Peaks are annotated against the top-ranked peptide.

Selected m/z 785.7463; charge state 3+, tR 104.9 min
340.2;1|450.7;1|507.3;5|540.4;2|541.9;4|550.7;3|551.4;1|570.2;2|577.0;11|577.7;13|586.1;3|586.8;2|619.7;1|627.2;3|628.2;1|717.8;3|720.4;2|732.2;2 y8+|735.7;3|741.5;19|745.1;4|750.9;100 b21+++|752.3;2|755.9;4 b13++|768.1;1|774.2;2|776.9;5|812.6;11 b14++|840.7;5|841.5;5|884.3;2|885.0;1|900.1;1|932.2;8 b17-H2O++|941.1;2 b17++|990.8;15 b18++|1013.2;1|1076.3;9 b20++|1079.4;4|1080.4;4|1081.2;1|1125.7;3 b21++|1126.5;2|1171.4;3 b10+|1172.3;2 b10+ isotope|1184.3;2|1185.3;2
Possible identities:
  (+229.16)-GPSENGELSAPLELGSLVNGVS: weak
Observed mass: 2354.217 Da

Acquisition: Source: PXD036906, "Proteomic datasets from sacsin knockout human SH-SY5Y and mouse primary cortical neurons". Biological source: Mus musculus. For digestion, trypsin was used. Spectra were acquired by CID fragmentation. Fragments were measured at unit resolution, so match them within 0.5 m/z.